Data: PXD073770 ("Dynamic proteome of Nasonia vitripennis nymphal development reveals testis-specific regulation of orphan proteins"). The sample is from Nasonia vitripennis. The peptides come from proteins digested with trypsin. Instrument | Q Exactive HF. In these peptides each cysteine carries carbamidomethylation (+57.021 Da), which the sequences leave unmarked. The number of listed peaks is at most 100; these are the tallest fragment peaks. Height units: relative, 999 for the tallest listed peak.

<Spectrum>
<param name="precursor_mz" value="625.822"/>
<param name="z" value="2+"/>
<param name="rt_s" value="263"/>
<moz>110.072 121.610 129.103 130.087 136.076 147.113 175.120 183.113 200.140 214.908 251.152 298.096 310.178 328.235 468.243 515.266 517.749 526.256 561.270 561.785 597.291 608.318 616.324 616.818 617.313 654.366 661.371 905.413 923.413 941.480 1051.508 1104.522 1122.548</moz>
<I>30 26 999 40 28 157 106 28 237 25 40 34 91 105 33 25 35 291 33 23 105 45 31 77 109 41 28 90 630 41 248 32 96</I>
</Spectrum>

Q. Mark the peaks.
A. y1 +K = 147.113, y2 +Y = 310.178, y4 +GT = 468.243, y5 +E = 597.291, y8 +PND = 923.413, y9 +K = 1051.508, y9++ = 526.256, y10 +A = 1122.548, y10++ = 561.785, b2 +KA = 200.140, b3 +K = 328.235, b6 +PND = 654.366, b9 +EGT = 941.480, b10 +Y = 1104.522, y1-H2O = 129.103, y1-NH3 = 130.087, y8-H2O = 905.413, y9-NH3++ = 517.749, b2-NH3 = 183.113, p-H2O++ = 616.818, p-NH3++ = 617.313, imm. Y = 136.076

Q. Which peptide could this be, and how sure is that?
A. KAKPNDEGTYK
ID confidence: confident